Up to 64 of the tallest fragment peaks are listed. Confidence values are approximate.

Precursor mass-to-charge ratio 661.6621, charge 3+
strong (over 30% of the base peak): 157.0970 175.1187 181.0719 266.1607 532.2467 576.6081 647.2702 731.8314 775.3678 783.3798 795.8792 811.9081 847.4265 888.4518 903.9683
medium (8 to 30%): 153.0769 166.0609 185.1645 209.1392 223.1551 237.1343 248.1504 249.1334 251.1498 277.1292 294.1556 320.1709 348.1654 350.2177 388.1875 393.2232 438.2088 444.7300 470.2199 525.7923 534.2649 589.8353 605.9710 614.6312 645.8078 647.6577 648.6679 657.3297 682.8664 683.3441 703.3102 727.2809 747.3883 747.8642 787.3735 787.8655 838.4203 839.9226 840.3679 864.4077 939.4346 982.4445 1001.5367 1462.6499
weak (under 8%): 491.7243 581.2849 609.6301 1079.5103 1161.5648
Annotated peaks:
* 157.0970 = b1
* 175.1187 = y1
* 209.1392 = int VH-CO
* 237.1343 = int VH
* 266.1607 = int HK
* 388.1875 = y6++
* 393.2232 = b3
* 438.2088 = int HKGD
* 444.7300 = y7++
* 491.7243 = b8++
* 532.2467 = y4
* 576.6081 = y14+++
* 581.2849 = y9++
* 609.6301 = y15+++
* 645.8078 = y10++
* 647.2702 = y5
* 731.8314 = y12++
* 775.3678 = y6
* 787.3735 = y13-NH3++
* 795.8792 = y13++
* 864.4077 = y14++
* 888.4518 = y7
* 982.4445 = b8
* 1001.5367 = y8
* 1161.5648 = y9
* 1462.6499 = y12
Interpretation: [Carbamyl]-IVHKGDEC[Carbamidomethyl]ILKDNNER
Probability: 99%
Modified residues: carbamylation on the N-terminus and carbamidomethylation on C8
Molecular formula: C81H135N27O29S
Monoisotopic mass: 1981.9640 Da
Precursor error: +0.3 ppm
Cleavages seen: 12 of 15
Organism: Homo sapiens
Precursor neutral mass: 1981.964 Da
Order taken from the database: G5-D6, N13-E15

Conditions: The sample under study is from Homo sapiens. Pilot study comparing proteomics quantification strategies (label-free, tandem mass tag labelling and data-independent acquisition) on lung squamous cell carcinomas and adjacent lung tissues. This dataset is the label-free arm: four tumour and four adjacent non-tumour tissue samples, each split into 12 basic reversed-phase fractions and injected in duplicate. The sample: material: lung tissue; clinical group: lung squamous cell carcinoma tumor; method: label-free LC-MS/MS, Q Exactive, basic reversed-phase fractionation; fraction: bRPLC fraction 05. Protease used: trypsin. Fragmentation mode: HCD.